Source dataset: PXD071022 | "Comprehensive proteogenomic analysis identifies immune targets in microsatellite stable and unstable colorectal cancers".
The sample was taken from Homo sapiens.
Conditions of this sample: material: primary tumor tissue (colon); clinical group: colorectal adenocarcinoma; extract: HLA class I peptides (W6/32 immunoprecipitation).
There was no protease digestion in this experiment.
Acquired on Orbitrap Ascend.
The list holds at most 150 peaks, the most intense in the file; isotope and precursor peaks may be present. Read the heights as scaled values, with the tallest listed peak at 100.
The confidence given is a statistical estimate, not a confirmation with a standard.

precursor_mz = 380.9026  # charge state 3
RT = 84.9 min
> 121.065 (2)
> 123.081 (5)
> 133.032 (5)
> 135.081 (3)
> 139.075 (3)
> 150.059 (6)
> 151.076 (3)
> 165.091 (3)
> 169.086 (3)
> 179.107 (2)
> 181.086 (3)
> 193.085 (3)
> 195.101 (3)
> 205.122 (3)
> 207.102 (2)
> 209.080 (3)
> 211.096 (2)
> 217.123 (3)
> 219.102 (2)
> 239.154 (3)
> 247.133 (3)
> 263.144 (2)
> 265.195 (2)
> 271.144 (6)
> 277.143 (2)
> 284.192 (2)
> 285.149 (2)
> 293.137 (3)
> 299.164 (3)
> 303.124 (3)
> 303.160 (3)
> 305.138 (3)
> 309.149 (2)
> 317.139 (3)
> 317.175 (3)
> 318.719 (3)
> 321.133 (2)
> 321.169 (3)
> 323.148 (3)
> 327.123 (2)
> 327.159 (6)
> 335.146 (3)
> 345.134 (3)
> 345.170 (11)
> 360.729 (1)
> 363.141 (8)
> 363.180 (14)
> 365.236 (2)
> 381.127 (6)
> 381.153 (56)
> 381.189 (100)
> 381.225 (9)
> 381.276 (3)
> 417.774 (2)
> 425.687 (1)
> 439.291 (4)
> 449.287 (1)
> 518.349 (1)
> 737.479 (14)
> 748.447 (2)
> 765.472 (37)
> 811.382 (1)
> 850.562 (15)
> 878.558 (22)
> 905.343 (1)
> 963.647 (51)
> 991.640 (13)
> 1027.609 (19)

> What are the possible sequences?
IPRLREILM
Confidence: 99%

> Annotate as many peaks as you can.
150.059: y1+, 263.144: y2+, 318.719: b5++, 737.479: a6+, 748.447: b6-NH3+, 765.472: b6+, 850.562: a7+, 878.558: b7+, 963.647: a8+, 991.640: b8+, 1027.609: y8+

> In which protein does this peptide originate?
DNA-directed RNA polymerase I subunit RPA1 (POLR1A, O95602), residues 1245 to 1253.

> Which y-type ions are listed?
y1, y2 and y8.